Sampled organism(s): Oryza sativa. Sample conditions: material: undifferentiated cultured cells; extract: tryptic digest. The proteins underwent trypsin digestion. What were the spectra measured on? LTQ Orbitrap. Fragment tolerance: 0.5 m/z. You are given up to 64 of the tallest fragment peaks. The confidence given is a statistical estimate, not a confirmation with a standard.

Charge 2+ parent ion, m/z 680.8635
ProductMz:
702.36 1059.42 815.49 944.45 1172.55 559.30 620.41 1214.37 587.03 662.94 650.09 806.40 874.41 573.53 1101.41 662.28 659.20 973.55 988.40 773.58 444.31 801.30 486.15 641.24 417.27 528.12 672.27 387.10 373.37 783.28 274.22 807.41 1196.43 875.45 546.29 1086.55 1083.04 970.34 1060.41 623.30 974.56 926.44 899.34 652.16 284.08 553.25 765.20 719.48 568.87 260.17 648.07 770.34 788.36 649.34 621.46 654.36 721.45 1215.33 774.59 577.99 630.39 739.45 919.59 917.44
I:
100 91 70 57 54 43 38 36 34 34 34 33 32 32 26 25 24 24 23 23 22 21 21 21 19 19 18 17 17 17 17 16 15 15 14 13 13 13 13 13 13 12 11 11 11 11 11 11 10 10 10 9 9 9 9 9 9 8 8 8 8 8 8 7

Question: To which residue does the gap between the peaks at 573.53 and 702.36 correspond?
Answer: For a gap of 128.83, the match is glutamate (E), with residue mass 129.04.

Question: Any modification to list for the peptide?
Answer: The answer is no.

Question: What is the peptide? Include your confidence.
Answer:
  TSLDEIEEALIK | very strong, 99%

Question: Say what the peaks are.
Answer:
260.17,y2
274.22,a3
284.08,b3-H2O
373.37,y3
417.27,b4
444.31,y4
528.12,b5-H2O
546.29,b5
573.53,y5
587.03,y10^2
630.39,y11^2
641.24,b6-H2O
659.20,b6
702.36,y6
770.34,b7-H2O
788.36,b7
815.49,y7
899.34,b8-H2O
917.44,b8
926.44,y8-H2O
944.45,y8
970.34,b9-H2O
988.40,b9
1059.42,y9
1060.41,y9 13C
1101.41,b10
1172.55,y10
1196.43,b11-H2O
1214.37,b11
1215.33,b11 13C

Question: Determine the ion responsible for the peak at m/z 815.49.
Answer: m/z 815.49 is assigned as y7, that is, the last 7 residues (IEEALIK), charge 1+.

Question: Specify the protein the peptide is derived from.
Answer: Protein CHROMATIN REMODELING 4 (OsJ_24338, B9FXD3), residues 593 to 604.

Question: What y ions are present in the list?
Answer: y2, y3, y4, y5, y6, y7, y8, y9, y10 and y11.